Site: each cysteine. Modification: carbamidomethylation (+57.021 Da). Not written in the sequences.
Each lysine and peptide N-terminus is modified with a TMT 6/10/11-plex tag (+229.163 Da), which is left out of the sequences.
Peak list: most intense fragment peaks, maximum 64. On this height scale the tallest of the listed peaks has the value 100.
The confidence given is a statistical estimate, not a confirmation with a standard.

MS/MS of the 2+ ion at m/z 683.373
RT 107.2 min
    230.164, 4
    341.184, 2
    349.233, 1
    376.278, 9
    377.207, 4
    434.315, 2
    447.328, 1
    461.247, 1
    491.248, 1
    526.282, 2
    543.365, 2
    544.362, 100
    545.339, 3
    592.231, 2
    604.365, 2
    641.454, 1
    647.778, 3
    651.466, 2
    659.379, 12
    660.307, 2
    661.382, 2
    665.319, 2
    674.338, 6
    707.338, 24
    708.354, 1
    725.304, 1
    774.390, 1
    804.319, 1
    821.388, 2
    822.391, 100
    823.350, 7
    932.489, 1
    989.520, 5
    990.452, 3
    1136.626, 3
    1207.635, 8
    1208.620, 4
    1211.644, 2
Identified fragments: 349.233: a1 | 376.278: y1 | 447.328: y2 | 544.362: y3 | 659.379: y4 | 707.338: b5 | 774.390: y5 | 822.391: b6 | 932.489: y7 | 989.520: y8 | 990.452: b8
Best match: FGGTDDPAK - 0.99
Modifications: only the fixed ones
Explained intensity: 79%
Bonds covered: 7 of 8
Protein's organism: Rattus norvegicus
Termini: one end was not made by the enzyme
Order not shown by the fragments: G3-T4

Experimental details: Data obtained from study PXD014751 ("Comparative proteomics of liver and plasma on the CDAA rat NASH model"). Species sampled: Rattus norvegicus. Recorded for this sample: strain: Han Wistar (RjHan:WI); time: 12 weeks on diet; diet: CDAA and CSAA animals mixed in one TMT plex. The digesting enzyme was trypsin. Acquisition details: instrument Orbitrap Fusion Lumos, fragmentation CID.